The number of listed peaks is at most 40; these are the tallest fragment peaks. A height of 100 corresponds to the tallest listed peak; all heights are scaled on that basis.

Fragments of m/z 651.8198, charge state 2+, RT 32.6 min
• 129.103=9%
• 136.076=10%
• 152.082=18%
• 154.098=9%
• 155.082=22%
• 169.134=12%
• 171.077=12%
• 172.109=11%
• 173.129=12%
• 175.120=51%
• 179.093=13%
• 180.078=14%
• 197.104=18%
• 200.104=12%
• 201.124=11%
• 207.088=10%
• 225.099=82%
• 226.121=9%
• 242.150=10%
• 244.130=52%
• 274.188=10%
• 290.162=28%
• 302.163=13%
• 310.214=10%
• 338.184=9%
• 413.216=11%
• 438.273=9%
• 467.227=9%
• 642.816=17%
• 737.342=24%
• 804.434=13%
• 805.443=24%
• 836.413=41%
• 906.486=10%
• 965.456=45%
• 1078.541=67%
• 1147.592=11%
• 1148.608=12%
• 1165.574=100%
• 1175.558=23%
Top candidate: HSLEVMNSMVR
Confidence: confident
Mods: none | Calculated monoisotopic mass: 1301.6220 Da | Error: +2.3 ppm | Explained intensity: 57% | Species: Homo sapiens | Precursor neutral mass: 1301.625 Da | Stretches of unproven order: M6-M9
Fragment annotation:
* 1165.57 = y10
* 225.10 = b2
* 1078.54 = y9
* 175.12 = y1
* 965.46 = y8
* 836.41 = y7
* 737.34 = y6
* 197.10 = a2
* 642.82 = parent-H2O++
* 173.13 = internal-SL-CO
* 201.12 = internal-SL
* 274.19 = y2
* 207.09 = b2-H2O
* 467.23 = b4
* 338.18 = b3

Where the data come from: Source species: Homo sapiens. Sample conditions: strain: HEK293T; material: cells; genotype: Flag-YAP with HA-TAK1 kinase-dead overexpression; extract: anti-Flag immunoprecipitate (YAP). Protein digestion was performed with trypsin. MS instrument: LTQ Orbitrap Elite | fragmentation: HCD.